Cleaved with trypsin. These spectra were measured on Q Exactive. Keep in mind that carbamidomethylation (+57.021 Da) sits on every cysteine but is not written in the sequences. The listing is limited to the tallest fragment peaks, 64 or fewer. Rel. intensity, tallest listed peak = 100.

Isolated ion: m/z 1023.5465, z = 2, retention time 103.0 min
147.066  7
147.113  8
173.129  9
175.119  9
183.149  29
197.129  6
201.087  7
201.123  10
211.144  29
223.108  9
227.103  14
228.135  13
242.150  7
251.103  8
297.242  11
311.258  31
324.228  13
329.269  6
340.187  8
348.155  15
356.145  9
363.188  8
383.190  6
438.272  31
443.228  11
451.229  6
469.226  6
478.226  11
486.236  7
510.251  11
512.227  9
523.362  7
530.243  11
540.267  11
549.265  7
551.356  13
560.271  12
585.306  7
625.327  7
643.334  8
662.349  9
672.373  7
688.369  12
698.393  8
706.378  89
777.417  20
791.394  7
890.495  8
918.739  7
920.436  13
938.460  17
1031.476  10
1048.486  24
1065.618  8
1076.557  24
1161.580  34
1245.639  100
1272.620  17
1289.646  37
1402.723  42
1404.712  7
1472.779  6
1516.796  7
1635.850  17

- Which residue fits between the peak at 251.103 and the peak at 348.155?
  They sit 97.052 apart, and that matches proline (P) (residue mass 97.053).

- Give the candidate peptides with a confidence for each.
  SYPILNIPEELAPVFTDK
How sure: 99%
Other possibilities: n/a

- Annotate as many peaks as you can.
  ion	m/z
y1+	147.113
y3+	363.188
y4+	510.251
y6+	706.378
y7+	777.417
y8+	890.495
y11+	1245.639
y13+	1472.779
b2+	251.103
b3+	348.155
b6+	688.369
b4-H2O+	443.228
a2+	223.108
int PIL	324.228
int IPE	340.187
int PEE	356.145
int PILN	438.272
int PEELA	540.267
int PILNI	551.356
int PVFTD	560.271

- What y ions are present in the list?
  y1, y3, y4, y6, y7, y8, y11 and y13.